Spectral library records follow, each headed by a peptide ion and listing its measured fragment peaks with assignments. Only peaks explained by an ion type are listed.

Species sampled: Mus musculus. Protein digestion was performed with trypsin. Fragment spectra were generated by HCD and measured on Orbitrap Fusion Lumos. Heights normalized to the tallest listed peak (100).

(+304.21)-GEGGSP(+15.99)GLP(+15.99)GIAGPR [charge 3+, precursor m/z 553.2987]
```text
(143.081, 8) int. P(+15.99)G-CO
(171.076, 29) int. P(+15.99)G
(284.161, 9) int. P(+15.99)GL
(305.215, 7) whole tag
(342.195, 21) y7++
(400.231, 13) y4
(491.279, 9) b2
(570.336, 14) y6
(605.321, 17) b4
(664.359, 11) a5
(674.345, 13) b5-H2O
(683.383, 100) y7
(692.354, 30) b5
(853.489, 9) y9
(862.422, 32) b7
(966.538, 10) y10
```
Assignment confidence: 0.90